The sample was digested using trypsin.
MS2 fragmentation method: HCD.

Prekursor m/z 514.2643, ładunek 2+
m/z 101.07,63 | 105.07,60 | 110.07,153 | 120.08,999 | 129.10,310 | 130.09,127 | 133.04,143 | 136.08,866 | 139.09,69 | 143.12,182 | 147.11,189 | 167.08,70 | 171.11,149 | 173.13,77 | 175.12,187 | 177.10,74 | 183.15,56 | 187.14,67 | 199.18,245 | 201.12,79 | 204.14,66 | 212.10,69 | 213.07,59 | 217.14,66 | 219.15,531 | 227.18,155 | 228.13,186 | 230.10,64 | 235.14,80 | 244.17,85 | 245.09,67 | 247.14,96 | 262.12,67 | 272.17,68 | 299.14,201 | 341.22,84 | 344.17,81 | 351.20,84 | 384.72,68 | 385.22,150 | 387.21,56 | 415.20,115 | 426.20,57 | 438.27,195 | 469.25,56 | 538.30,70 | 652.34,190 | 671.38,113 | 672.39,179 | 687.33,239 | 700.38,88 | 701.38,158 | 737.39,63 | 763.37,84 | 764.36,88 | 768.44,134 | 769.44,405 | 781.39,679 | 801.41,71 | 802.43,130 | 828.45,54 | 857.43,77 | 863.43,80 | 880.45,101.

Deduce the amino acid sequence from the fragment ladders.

Precursor m/z = 514.2643, charge = 2+, neutral mass = 1026.514 Da.

y ions, from the C-terminus, starting at water plus a proton (19.018):
y1 175.12: +156.10 = R
y? 538.30: +363.18 = residues left unassigned
y? 652.34: +114.04 = N
y? 781.39: +129.05 = E
y? 880.45: +99.06 = V
The whole peptide (MH+) lies 147.07 above the last y ion, matching F

The steps fix FVEN[363.18]R, where a mass stands for residues that they leave open.

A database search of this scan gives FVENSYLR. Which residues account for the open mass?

SYL accounts for the 363.18 gap (calc. 363.179).
Its calculated mass is 1026.513 Da, and the precursor gives 1026.514.

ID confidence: 99%
Explained peaks: 120.08 (F immonium) | 136.08 (Y immonium) | 175.12 (y1) | 219.15 (a2) | 247.14 (b2) | 538.30 (y4) | 652.34 (y5) | 763.37 (y6-H2O) | 764.36 (y6-NH3) | 781.39 (y6) | 863.43 (y7-NH3) | 880.45 (y7)